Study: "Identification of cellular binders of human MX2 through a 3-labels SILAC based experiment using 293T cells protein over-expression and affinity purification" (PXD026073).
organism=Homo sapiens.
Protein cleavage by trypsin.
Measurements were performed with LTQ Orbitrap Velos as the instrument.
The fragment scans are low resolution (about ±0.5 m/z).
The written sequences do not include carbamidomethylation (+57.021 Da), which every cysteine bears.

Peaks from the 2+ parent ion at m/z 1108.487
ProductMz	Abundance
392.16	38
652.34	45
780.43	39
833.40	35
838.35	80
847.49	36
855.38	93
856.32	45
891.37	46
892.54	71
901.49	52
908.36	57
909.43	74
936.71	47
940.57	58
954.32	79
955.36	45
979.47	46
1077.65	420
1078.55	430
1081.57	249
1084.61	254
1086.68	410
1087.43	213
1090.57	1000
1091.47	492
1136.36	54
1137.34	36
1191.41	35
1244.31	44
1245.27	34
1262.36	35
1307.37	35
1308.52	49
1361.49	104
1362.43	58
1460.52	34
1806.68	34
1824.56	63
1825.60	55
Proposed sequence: LGEDNINVVEGNEQFISASK plus an iron(III) ion in place of three protons (+52.911 Da), site not determined
ID confidence: low
Fragment matches: y4 (392.16), y6 (652.34), y7 (780.43), b8-NH3 (838.35), b8 (855.38), b8 isotope (856.32), y8-H2O (891.37), y16^2+ (901.49), y8 (909.43), b9 (954.32), b9 isotope (955.36), b10 (1136.36), b10 isotope (1137.34), y11-H2O (1244.31), y11-H2O isotope (1245.27), y11 (1262.36), b12 (1307.37), y12 (1361.49), y12 isotope (1362.43), y13 (1460.52), b16-H2O (1806.68), b16 (1824.56), b16 isotope (1825.60)